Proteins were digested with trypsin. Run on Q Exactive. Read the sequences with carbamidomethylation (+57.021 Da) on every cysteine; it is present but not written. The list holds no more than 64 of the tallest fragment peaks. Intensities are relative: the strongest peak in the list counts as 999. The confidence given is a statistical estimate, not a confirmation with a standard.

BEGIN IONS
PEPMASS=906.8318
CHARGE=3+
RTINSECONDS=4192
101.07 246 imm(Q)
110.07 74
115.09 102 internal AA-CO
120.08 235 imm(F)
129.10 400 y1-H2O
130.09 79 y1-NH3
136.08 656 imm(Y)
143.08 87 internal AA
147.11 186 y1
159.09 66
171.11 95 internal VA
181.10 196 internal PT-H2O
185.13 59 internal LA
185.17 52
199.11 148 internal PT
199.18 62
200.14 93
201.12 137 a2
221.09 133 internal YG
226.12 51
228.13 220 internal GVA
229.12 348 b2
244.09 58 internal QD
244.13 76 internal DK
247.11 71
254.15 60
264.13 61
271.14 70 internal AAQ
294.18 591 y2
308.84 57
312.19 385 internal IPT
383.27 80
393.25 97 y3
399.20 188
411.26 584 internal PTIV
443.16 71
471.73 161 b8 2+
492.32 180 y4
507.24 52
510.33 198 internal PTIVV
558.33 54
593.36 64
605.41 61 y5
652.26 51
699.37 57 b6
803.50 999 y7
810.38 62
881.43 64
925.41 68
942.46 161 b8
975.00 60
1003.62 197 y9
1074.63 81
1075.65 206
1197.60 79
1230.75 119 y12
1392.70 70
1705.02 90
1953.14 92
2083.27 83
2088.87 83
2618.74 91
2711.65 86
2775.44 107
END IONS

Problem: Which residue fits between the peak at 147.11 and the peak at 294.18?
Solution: The gap comes to 147.07. The residue that fits is phenylalanine (F), residue mass 147.07.

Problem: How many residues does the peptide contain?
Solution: The peptide has 25 residues.

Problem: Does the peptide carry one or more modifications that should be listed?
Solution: The answer is no.

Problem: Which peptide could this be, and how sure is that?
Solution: IDVDKQQDLAAQYGVASIPTIVVFK [0.99]

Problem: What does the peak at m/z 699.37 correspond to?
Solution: The peak at m/z 699.37 comes from b6, that is, the first 6 residues (IDVDKQ), charge 1+.

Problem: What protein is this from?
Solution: Thioredoxin (trxA, A0A0B7GX02, Treponema phagedenis), residues 56 to 80.